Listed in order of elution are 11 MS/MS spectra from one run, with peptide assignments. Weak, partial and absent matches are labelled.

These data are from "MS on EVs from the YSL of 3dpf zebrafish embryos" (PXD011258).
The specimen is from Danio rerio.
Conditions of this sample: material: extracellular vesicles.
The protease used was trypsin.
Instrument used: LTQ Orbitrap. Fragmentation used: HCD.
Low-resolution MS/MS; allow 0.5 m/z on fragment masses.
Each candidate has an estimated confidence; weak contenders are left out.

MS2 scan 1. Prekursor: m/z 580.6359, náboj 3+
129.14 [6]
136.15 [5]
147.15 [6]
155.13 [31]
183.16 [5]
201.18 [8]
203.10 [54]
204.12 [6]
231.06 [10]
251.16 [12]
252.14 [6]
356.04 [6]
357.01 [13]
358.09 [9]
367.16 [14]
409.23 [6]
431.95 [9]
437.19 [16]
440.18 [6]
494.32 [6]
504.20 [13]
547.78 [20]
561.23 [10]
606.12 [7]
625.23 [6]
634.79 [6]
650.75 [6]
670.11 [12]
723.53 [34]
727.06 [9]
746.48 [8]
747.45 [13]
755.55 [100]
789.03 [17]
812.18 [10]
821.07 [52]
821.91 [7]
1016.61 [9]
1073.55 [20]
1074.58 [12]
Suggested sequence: VMGNAGHPSSLK[+57.0215]PIM[+15.9949]K
How sure: 0.65
Not ruled out: other [0.35]
Fragment matches: 755.55 y14++, 203.10 a2, 821.07 y15++, 723.53 b14++, 547.78 y15+++, 1073.55 y9, 504.20 y4, 1074.58 y9 iso1, 670.11 y12++, 231.06 b2, 727.06 y13++, 606.12 y10++, 634.79 y11++, 625.23 y11-H2O++, 147.15 y1, 129.14 y1-H2O

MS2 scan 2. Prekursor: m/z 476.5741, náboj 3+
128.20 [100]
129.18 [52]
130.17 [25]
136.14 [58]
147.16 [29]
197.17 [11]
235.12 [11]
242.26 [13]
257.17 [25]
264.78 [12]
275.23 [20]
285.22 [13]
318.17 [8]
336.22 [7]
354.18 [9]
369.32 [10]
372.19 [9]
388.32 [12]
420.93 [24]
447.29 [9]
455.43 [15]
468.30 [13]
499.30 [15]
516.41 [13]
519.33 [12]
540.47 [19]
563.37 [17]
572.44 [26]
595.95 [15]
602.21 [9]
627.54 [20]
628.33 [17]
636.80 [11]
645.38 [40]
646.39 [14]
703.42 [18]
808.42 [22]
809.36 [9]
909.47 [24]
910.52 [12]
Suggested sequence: [+42.0106]-LESM[+15.9949]TYEQLKK
How sure: 0.90
Calculated monoisotopic mass: 1426.7014 Da
Fragment matches: 128.20 a1, 136.14 Y immonium, 645.38 y5, 147.16 y1, 572.44 y9++, 257.17 a2, 909.47 y7, 808.42 y6, 275.23 y2, 499.30 y4-NH3, 455.43 y7++, 646.39 y5 iso1, 516.41 y4, 285.22 b2, 519.33 b4, 388.32 y3, 910.52 y7 iso1, 636.80 y10++, 809.36 y6 iso1, 372.19 b3, 354.18 b3-H2O

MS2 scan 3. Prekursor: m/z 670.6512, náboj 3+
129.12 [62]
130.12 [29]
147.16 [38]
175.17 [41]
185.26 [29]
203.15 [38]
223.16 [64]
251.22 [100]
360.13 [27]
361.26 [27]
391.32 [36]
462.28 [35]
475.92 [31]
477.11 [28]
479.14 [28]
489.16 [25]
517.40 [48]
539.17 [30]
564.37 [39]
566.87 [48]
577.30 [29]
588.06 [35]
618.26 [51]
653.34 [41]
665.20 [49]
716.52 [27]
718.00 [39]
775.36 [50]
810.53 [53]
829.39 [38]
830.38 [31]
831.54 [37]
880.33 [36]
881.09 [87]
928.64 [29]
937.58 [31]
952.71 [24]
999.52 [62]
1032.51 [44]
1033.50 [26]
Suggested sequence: HLVENN[+0.9840]KDMVHDDAPFK
How sure: 0.45
Not ruled out: HLVEN[+0.9840]NKDMVHDDAPFK [0.40]
Fragment matches for the first candidate: 251.22 b2, 223.16 a2, 129.12 y1-H2O, 810.53 b14++, 829.39 y7, 147.16 y1, 880.33 y15++, 391.32 y3, 588.06 y10++, 462.28 y4, 928.64 y8 or y16-NH3++, 577.30 y5

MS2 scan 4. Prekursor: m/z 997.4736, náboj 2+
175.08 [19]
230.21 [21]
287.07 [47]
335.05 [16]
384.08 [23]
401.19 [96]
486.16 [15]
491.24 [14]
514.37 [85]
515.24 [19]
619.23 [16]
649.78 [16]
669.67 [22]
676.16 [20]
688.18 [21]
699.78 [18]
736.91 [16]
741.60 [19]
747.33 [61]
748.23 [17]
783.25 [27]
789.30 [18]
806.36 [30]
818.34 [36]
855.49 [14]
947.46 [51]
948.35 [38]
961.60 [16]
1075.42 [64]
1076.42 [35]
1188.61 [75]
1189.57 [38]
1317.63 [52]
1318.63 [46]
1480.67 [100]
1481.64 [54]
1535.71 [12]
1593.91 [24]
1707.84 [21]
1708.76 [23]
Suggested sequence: [+57.0215]-TQNIYELQEAGAQGVC[+57.0215]R
How sure: 0.45
Not ruled out: other [0.55]
Fragment matches: 1480.67 y13, 401.19 b3, 514.37 b4, 1188.61 y11, 1075.42 y10, 747.33 y7, 1481.64 y13 iso1, 1317.63 y12, 947.46 y9, 287.07 b2, 1318.63 y12 iso1, 1189.57 y11 iso1, 948.35 y9 iso1, 818.34 y8, 1076.42 y10 iso1, 806.36 b6, 1593.91 y14, 384.08 b3-NH3, 1708.76 y15 iso1, 1707.84 y15, 175.08 y1, 515.24 b4 iso1, 789.30 b6-NH3, 748.23 y7 iso1, 335.05 y2, 619.23 y5, 486.16 a4, 491.24 y4

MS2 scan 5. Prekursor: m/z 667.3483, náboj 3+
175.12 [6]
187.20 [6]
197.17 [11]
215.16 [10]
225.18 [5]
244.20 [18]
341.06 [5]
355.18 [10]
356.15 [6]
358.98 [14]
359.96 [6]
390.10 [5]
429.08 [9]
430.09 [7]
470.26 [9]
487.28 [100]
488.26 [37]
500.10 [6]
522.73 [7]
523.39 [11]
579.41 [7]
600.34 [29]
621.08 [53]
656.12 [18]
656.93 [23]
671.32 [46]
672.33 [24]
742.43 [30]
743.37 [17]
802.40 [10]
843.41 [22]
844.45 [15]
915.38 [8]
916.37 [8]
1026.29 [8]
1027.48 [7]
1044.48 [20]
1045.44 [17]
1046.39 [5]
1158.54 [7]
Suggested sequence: [+42.0106]-ATNSEKEIELTAALPSQR
How sure: 0.90
Calculated monoisotopic mass: 1999.0222 Da
Fragment matches: 487.28 y4, 621.08 b11-H2O++, 671.32 y6, 488.26 y4 iso1, 742.43 y7, 600.34 y5, 672.33 y6 iso1, 843.41 y8, 1044.48 b9, 244.20 y4++, 743.37 y7 iso1, 1045.44 b9 iso1, 844.45 y8 iso1, 197.17 b2-H2O, 215.16 b2, 802.40 b7, 915.38 b8, 522.73 b9++, 579.41 b10++, 187.20 a2, 175.12 y1, 390.10 y3

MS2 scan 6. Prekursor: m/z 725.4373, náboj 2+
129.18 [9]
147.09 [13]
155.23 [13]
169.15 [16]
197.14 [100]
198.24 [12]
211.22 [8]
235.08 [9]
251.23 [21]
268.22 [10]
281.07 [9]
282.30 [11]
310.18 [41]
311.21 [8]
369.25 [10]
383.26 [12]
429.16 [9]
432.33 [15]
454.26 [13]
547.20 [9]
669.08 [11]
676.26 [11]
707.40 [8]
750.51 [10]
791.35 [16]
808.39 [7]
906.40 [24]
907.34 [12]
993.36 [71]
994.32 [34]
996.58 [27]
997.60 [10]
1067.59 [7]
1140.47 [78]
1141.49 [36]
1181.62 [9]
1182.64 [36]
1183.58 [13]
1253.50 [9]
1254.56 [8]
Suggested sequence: [+26.0157]-IKDAPAQIVEVLK
How sure: 0.75
Not ruled out: other [0.25]
Fragment matches: 1182.64 y11, 996.58 y9, 251.23 b2-NH3, 432.33 b8++, 454.26 b4, 1183.58 y11 iso1, 147.09 y1, 383.26 b3, 750.51 b7, 268.22 b2, 997.60 y9 iso1, 129.18 y1-H2O, 1067.59 y10

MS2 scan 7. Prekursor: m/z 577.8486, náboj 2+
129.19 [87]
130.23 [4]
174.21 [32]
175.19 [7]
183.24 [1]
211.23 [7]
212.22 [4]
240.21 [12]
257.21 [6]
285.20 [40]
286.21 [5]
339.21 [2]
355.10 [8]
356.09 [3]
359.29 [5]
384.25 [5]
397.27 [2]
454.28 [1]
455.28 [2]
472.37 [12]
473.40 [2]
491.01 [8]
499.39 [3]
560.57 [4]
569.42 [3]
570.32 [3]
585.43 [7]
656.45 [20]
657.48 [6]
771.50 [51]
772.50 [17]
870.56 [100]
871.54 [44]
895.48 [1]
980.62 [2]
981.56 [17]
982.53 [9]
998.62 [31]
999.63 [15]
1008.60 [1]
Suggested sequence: [+57.0215]-VQVDAILALR
How sure: 0.90
Calculated monoisotopic mass: 1153.6819 Da
Fragment matches: 870.56 y8, 129.19 a1, 771.50 y7, 871.54 y8 iso1, 285.20 b2, 998.62 y9, 656.45 y6, 981.56 y9-NH3, 772.50 y7 iso1, 999.63 y9 iso1, 472.37 y4, 982.53 y9-NH3 iso1, 491.01 y9-H2O++, 585.43 y5, 175.19 y1, 257.21 a2, 657.48 y6 iso1, 384.25 b3, 359.29 y3, 570.32 b5, 499.39 b4, 473.40 y4 iso1, 455.28 y4-NH3

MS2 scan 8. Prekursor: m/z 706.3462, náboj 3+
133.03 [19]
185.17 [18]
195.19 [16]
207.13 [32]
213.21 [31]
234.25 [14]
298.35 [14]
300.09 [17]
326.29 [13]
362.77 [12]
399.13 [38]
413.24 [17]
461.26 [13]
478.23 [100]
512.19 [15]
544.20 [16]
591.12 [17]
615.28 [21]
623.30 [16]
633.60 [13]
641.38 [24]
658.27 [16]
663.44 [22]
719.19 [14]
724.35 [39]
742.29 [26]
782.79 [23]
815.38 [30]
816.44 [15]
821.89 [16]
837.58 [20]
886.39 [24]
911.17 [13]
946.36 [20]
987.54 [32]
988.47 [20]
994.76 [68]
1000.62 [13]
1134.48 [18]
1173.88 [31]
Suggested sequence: [+26.0157]-VSADLETIQM[+15.9949]TASLAMHEK
How sure: 0.90
Calculated monoisotopic mass: 2116.0180 Da
Fragment matches: 724.35 b7-H2O, 399.13 b4, 987.54 y9, 207.13 y3++, 213.21 b2, 815.38 y7, 742.29 b7, 886.39 y8, 641.38 b6, 615.28 y5, 988.47 y9 iso1, 1134.48 y10, 185.17 a2, 413.24 y3, 544.20 y4, 512.19 b5, 816.44 y7 iso1

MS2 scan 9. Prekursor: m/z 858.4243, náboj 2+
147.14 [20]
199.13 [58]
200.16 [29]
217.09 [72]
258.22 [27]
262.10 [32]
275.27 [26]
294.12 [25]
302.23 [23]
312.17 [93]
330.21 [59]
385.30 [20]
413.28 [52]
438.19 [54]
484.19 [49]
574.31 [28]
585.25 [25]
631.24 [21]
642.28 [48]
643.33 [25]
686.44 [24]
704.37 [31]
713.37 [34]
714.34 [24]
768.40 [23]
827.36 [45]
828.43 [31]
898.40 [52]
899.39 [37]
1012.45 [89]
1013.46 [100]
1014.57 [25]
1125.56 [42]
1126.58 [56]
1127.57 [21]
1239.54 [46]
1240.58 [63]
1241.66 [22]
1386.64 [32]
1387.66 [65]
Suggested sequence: [+42.0106]-SSIFNLNANAGFYQK
How sure: 0.70
Not ruled out: other [0.30]
Fragment matches: 312.17 b3-H2O, 1012.45 y9, 217.09 b2, 330.21 b3, 199.13 b2-H2O, 438.19 y3, 898.40 y8, 642.28 y5, 1239.54 y11, 827.36 y7, 1125.56 y10, 899.39 y8 iso1, 713.37 y6, 1386.64 y12, 704.37 b6, 574.31 b5-NH3, 275.27 y2, 643.33 y5 iso1, 585.25 y4, 686.44 b6-H2O, 302.23 a3, 147.14 y1

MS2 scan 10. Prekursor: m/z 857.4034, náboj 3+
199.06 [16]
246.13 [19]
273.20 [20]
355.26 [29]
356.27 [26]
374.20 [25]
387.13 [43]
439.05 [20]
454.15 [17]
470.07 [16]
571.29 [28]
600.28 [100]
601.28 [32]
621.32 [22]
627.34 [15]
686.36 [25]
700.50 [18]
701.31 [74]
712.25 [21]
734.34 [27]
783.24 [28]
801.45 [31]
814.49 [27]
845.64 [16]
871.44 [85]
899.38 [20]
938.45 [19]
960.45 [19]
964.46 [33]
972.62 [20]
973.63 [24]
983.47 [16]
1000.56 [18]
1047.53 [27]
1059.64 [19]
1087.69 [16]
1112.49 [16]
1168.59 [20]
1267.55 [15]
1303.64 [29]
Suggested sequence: ETPEC[+57.0215]LAYFGVS[+27.9949]ESTGLTPEQVK
How sure: 0.35
Not ruled out: ETPEC[+57.0215]LAYFGVSEST[+27.9949]GLTPEQVK [0.30]; ETPEC[+57.0215]LAYFGVSES[+27.9949]TGLTPEQVK [0.25]
Fragment matches for the first candidate: 600.28 y5, 871.44 y8, 701.31 y6, 964.46 b8, 601.28 y5 iso1, 801.45 b7, 1303.64 y12, 783.24 b7-H2O, 814.49 y7, 374.20 y3, 712.25 b6-H2O, 439.05 b4-H2O, 972.62 y9, 1168.59 b10, 1059.64 y10, 246.13 y2, 1267.55 b11

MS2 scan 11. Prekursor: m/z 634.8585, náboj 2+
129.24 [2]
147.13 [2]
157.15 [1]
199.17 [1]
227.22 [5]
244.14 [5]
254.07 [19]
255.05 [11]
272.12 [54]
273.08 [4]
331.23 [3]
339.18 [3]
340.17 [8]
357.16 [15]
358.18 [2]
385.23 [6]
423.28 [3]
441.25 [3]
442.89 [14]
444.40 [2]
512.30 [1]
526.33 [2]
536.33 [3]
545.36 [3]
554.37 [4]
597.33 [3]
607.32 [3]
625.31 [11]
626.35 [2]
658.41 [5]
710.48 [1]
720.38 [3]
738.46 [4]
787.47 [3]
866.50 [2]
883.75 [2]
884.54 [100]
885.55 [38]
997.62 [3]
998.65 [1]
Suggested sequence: [+42.0106]-NDIPEITLALK
How sure: 0.80
Not ruled out: other [0.20]
Fragment matches: 884.54 y8, 272.12 b2, 885.55 y8 iso1, 254.07 b2-H2O, 357.16 a3, 442.89 y8++, 385.23 b3, 244.14 a2, 658.41 y6, 997.62 y9, 545.36 y5, 331.23 y3, 787.47 y7, 444.40 y4, 866.50 y8-H2O, 147.13 y1, 157.15 b1, 998.65 y9 iso1